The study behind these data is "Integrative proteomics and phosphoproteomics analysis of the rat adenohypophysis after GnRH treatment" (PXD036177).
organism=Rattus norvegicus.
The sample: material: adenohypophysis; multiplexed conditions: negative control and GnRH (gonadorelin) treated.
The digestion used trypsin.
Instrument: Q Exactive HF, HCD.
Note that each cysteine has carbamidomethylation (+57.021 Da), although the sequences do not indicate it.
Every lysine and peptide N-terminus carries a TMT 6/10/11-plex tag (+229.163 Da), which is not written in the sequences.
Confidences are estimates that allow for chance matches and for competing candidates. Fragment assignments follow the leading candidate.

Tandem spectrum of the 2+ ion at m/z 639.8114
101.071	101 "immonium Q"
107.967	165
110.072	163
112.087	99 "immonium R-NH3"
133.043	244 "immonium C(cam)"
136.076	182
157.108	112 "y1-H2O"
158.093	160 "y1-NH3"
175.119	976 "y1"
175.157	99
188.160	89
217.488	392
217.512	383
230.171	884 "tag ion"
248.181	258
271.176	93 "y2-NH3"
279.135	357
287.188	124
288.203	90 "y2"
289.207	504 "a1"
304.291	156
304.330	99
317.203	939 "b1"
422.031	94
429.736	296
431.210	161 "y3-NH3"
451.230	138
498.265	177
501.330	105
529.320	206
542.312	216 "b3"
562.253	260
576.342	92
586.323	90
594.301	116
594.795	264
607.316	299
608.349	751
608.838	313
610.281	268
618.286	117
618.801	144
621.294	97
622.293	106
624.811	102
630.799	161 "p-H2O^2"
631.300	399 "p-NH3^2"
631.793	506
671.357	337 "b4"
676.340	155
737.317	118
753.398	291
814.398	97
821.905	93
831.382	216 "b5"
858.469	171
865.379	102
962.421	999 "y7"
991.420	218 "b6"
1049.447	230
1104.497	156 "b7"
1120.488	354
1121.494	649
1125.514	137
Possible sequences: {"SPQECCLR": 0.99}
Modified residues: only the fixed ones
Formula: C48[13C]4H88N15[15N]O17S2
Theoretical neutral mass: 1277.6059 Da
Mass error: +1.8 ppm
Cleavages seen: 6 of 7
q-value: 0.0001
Neutral mass: 1277.608 Da
Order taken from the database: P2-Q3